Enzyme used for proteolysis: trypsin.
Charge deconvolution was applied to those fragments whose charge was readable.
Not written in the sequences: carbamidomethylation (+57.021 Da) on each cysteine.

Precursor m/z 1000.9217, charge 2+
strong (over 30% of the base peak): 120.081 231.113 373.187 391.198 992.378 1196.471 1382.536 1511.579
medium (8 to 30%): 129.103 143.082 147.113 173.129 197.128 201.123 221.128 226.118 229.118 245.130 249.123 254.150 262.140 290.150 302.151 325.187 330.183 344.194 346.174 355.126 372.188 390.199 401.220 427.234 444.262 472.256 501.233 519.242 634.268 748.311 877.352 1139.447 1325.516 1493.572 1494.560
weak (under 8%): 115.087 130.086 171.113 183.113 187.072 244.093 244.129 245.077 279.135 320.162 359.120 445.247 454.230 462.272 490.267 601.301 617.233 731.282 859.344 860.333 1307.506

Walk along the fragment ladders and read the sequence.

From precursor m/z 1000.9217 and charge 2+, the neutral mass comes to 1999.829 Da.

y series, read from the C-terminus, beginning at water plus a proton (19.018):
y1 147.113: +128.095 = K
y2 262.140: +115.027 = D
y3 390.199: +128.059 = Q
y4 519.242: +129.043 = E
y5 634.268: +115.026 = D
y6 748.311: +114.043 = N
y7 877.352: +129.041 = E
y8 992.378: +115.026 = D
y9 1139.447: +147.069 = F
y10 1196.471: +57.024 = G
y11 1325.516: +129.045 = E
y12 1382.536: +57.020 = G
y13 1511.579: +129.043 = E
The last y ion falls 489.26 short of MH+, which corresponds to unidentified residues

The b-ion series, read from the N-terminus, with a start of 1.007 (one proton):
b2 143.082: +142.075 = perhaps A + A
b3 290.150: +147.068 = F
b4 391.198: +101.048 = T
b5 490.267: +99.069 = V

Putting the steps together: {142.075}FTVEGEGFDENDEQDK. This is not a full sequence.

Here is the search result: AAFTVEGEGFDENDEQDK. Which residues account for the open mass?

142.075: AA, 142.074 by calculation
The whole peptide comes to 1999.828 Da, against 1999.829 measured.

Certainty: 0.99
Fragment assignments: a2 (115.087), immonium F (120.081), y1-H2O (129.103), y1-NH3 (130.086), b2 (143.082), y1 (147.113), internal TV-CO (173.129), internal TV-H2O (183.113), internal EG (187.072), internal TV (201.123), internal FT-CO (221.128), internal VE (229.118), internal FT-H2O (231.113), internal EN (244.093), y2-H2O (244.129), internal DE (245.077), internal FT (249.123), y2 (262.140), b3 (290.150), internal AFT-H2O (302.151), internal AFT (320.162), internal DEN (359.120), y3-H2O (372.188), b4-H2O (373.187), y3 (390.199), b4 (391.198), a5 (462.272), b5-H2O (472.256), b5 (490.267), y4-H2O (501.233), y4 (519.242), b6-H2O (601.301), y5 (634.268), y6-NH3 (731.282), y6 (748.311), y7-H2O (859.344), y7-NH3 (860.333), y7 (877.352), y8 (992.378), y9 (1139.447), y10 (1196.471), y11-H2O (1307.506), y11 (1325.516), y12 (1382.536), y13-H2O (1493.572), y13-NH3 (1494.560), y13 (1511.579)